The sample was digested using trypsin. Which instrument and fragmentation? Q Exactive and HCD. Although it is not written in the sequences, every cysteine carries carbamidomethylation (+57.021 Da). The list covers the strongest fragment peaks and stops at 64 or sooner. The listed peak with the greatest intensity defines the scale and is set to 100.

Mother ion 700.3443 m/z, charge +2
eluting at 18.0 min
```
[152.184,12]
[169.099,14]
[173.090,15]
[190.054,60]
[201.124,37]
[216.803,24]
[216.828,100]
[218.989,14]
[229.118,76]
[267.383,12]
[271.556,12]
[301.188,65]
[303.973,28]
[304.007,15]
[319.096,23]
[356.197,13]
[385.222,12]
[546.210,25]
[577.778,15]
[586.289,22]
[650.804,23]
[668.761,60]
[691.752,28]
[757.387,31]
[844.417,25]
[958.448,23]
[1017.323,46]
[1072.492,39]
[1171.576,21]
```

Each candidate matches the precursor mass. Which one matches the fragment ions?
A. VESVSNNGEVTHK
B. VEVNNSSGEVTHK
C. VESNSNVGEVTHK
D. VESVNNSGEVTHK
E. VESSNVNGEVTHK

The peptide is VEVNNSSGEVTHK (B). Matched b and y ions per candidate: 5 for A, 9 for B, 5 for C, 6 for D and 5 for E.

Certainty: 99%
Ion assignments: 201.124 (a2), 229.118 (b2), 385.222 (y3), 577.778 (y11-NH3++), 586.289 (y11++), 650.804 (y12++), 757.387 (y7), 844.417 (y8), 958.448 (y9), 1072.492 (y10), 1171.576 (y11)